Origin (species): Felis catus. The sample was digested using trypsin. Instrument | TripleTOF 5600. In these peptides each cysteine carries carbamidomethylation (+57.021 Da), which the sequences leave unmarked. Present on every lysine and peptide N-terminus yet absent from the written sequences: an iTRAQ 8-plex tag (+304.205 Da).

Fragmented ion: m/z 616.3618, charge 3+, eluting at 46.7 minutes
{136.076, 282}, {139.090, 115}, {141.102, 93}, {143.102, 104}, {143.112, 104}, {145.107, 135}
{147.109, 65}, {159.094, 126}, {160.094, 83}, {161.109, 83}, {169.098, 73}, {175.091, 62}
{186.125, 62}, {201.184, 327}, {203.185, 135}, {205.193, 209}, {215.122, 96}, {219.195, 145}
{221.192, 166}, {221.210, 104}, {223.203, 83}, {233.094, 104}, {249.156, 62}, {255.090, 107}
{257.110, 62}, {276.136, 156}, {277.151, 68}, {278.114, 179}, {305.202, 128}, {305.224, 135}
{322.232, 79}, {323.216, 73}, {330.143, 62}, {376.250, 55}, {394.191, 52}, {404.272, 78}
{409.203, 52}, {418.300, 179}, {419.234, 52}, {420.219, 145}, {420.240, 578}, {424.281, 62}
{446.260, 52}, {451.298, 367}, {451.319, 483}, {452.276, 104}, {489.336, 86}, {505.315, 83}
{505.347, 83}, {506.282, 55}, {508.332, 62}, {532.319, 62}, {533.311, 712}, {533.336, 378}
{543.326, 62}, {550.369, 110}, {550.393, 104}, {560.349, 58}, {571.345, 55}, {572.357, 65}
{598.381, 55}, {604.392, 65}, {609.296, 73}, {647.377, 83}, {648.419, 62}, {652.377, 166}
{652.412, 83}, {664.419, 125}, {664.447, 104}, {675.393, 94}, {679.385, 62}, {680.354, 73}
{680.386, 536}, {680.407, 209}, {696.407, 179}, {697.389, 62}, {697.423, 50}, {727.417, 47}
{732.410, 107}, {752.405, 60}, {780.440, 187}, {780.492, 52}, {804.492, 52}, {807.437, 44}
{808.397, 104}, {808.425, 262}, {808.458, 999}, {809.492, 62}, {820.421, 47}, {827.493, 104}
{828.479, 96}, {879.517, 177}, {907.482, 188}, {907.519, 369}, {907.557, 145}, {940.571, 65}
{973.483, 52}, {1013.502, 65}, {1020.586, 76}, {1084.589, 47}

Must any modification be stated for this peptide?
No, nothing to report.

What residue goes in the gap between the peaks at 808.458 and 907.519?
gap=99.061; residue=valine (V); residue mass=99.068

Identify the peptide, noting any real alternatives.
DLFQVIYNVK
Confidence: 99%

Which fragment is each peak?
808.458 b(4), 420.240 b(1), 680.386 b(3), 451.319 y(1), 907.519 b(5), 136.076 Imm-Y, 664.419 y(3), 550.393 y(2), 827.493 y(4), 1020.586 b(6), 940.571 y(5)